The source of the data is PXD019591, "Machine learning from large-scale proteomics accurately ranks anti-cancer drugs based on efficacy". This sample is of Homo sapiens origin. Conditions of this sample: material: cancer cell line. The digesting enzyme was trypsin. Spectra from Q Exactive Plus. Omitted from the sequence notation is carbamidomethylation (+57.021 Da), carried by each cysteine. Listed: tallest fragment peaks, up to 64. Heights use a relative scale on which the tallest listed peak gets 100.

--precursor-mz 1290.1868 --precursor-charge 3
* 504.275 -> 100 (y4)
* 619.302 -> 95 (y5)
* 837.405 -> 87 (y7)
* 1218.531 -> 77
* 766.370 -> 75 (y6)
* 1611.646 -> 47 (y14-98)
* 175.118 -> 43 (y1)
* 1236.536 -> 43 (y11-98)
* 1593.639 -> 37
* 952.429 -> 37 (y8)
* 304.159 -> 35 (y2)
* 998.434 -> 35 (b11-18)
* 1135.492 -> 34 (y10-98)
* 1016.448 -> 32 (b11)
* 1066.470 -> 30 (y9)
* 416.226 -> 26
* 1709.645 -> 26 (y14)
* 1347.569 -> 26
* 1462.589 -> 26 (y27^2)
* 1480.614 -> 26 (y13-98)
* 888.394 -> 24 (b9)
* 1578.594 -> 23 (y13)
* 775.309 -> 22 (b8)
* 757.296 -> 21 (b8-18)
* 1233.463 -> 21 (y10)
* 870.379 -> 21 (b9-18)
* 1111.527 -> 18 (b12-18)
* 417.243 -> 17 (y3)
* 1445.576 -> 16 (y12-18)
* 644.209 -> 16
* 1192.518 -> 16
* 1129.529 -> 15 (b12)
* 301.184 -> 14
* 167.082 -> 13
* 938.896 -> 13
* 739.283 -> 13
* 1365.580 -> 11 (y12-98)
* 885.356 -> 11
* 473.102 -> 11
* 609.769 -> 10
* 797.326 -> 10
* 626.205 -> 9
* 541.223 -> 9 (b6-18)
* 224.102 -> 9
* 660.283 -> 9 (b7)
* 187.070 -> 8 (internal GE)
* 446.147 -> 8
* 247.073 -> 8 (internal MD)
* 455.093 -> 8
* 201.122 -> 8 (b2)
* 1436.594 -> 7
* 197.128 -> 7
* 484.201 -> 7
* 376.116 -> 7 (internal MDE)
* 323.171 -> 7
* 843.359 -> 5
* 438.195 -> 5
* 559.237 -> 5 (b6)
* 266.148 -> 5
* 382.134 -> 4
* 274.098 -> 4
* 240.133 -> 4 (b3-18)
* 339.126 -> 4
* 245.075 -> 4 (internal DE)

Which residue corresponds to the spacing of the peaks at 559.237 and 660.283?
Observed difference: 101.046. Matching residue: threonine (T). Residue mass: 101.048.

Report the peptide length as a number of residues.
Residue count: 37.

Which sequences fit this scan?
LSGEGDTDLGALSNDGSDDGPSVMDETS[+79.9663]NDAFDSLER [98%]

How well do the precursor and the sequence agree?
Compared with the calculated m/z (1290.1881), the error amounts to -1.0 ppm.

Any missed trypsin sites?
None.

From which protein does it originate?
Zinc finger protein 609 (ZNF609, O15014), residues 593 to 629.

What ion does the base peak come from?
The annotation at m/z 504.275 is y4, which stands for the last 4 residues (SLER), charge 1+.